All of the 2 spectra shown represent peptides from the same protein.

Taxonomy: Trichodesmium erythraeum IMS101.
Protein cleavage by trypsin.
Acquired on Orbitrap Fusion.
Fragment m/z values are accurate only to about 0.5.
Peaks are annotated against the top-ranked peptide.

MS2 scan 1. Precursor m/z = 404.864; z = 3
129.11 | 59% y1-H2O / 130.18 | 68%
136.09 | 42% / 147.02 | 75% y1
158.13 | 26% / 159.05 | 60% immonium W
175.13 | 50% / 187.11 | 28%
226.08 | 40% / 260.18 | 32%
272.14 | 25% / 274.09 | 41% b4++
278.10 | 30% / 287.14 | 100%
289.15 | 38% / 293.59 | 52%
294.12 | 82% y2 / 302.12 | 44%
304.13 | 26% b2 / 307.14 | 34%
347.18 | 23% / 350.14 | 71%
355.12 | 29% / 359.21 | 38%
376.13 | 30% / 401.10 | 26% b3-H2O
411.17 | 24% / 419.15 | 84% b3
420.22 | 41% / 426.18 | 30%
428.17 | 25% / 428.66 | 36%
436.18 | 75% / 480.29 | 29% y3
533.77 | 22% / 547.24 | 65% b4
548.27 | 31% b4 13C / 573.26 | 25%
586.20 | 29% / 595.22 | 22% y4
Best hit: FRDQADWFK 0.99

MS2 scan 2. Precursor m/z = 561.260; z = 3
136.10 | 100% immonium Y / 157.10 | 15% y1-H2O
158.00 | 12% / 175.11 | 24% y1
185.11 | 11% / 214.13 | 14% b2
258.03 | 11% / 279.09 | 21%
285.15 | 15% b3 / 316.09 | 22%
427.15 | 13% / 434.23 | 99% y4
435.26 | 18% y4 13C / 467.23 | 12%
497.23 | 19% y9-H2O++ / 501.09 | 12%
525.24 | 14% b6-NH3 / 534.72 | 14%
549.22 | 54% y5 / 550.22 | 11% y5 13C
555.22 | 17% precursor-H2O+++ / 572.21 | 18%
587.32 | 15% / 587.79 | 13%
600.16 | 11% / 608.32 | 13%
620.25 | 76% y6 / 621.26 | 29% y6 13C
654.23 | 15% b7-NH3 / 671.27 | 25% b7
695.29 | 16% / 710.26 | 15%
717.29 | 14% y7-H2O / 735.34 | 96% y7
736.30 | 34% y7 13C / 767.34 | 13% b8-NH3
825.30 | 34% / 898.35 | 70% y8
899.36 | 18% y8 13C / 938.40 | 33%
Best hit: VNAADAEIYDADGTTR 0.99

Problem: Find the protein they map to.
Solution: Peptidase-like (Tery_1892, Q114C6).

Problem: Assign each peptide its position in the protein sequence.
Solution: FRDQADWFK (398-406), VNAADAEIYDADGTTR (424-439).

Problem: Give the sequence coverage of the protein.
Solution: 25 of the 863 residues, or 3%.